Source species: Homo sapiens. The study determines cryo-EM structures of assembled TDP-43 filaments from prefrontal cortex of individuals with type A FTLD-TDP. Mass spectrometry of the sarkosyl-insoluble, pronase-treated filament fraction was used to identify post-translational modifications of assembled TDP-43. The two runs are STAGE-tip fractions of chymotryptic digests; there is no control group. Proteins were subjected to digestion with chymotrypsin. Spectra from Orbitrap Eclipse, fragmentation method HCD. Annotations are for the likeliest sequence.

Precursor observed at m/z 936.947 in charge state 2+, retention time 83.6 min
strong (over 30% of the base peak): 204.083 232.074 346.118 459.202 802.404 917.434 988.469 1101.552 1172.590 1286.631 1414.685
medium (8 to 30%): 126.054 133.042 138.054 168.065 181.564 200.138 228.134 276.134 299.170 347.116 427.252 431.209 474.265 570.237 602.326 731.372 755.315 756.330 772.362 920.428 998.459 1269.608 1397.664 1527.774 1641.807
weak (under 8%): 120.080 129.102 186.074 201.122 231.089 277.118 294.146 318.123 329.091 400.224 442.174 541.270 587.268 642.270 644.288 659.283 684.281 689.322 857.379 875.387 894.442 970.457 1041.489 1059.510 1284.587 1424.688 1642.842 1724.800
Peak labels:
474.265 → y4
602.326 → y5 +Q
731.372 → y6 +E
802.404 → y7 +A
917.434 → y8 +D
988.469 → y9 +A
1101.552 → y10 +I
1172.590 → y11 +A
1286.631 → y12 +N
1414.685 → y13 +Q
1527.774 → y14 +L
1641.807 → y15 +N
232.074 → b2 +C[Carbamidomethyl]A
346.118 → b3 +N
459.202 → b4 +L
970.457 → y9-H2O
1269.608 → y12-NH3
1397.664 → y13-NH3
329.091 → b3-NH3
442.174 → b4-NH3
570.237 → b5-NH3
684.281 → b6-NH3
755.315 → b7-NH3
133.042 → a1
318.123 → a3
431.209 → a4
200.138 → int(NL-CO)
228.134 → int(NL)
299.170 → int(ANL)
Top hit: C[Carbamidomethyl]ANLQNAIADAEQRGEL - near certain, 99%
Formula: C75H125N25O29S | Backbone bonds with an ion: 12 of 16 | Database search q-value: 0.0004 | Protein match: Keratin, type II cytoskeletal 5 (KRT5, P13647) | Position in protein: 407-423 | Measured neutral mass: 1871.879 Da | Peptide ends: one end was not made by the enzyme | Order taken from the database: C1-A2, R14-L17